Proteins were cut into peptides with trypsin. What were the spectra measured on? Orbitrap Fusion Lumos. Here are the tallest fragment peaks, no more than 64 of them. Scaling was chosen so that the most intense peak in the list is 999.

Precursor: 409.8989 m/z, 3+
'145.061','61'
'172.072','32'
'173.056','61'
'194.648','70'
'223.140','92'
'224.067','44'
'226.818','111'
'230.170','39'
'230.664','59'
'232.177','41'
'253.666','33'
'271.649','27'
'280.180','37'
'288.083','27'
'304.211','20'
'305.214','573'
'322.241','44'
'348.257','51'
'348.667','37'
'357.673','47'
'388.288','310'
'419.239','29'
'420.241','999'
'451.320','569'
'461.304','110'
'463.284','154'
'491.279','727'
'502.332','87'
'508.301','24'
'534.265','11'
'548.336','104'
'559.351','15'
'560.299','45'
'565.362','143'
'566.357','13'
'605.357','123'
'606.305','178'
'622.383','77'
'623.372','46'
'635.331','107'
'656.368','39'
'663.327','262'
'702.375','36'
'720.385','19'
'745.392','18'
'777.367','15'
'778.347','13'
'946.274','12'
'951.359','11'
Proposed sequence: (+304.21)-DEGGGGK(+304.21)
Confidence in the match: 0.90
Elemental formula: C39[13C]14H88N10[15N]4O18 | Monoisotopic mass: 1226.6752 Da | Cleavages seen: 4 of 6 | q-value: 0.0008 | Measured neutral mass: 1226.675 Da
Peak annotations:
'145.061','61' (unassigned)
'172.072','32' (internal-GGG)
'173.056','61' (unassigned)
'194.648','70' (unassigned)
'223.140','92' (unassigned)
'224.067','44' (unassigned)
'226.818','111' (unassigned)
'230.170','39' (unassigned)
'230.664','59' (unassigned)
'232.177','41' (unassigned)
'253.666','33' (unassigned)
'271.649','27' (unassigned)
'280.180','37' (unassigned)
'288.083','27' (unassigned)
'304.211','20' (unassigned)
'305.214','573' (intact tag)
'322.241','44' (unassigned)
'348.257','51' (unassigned)
'348.667','37' (unassigned)
'357.673','47' (unassigned)
'388.288','310' (unassigned)
'419.239','29' (unassigned)
'420.241','999' (b1)
'451.320','569' (y1)
'461.304','110' (unassigned)
'463.284','154' (unassigned)
'491.279','727' (unassigned)
'502.332','87' (unassigned)
'508.301','24' (unassigned)
'534.265','11' (unassigned)
'548.336','104' (y3-NH3)
'559.351','15' (unassigned)
'560.299','45' (unassigned)
'565.362','143' (y3)
'566.357','13' (unassigned)
'605.357','123' (y4-NH3)
'606.305','178' (b3)
'622.383','77' (y4)
'623.372','46' (unassigned)
'635.331','107' (a4)
'656.368','39' (unassigned)
'663.327','262' (b4)
'702.375','36' (unassigned)
'720.385','19' (unassigned)
'745.392','18' (unassigned)
'777.367','15' (b6)
'778.347','13' (unassigned)
'946.274','12' (unassigned)
'951.359','11' (unassigned)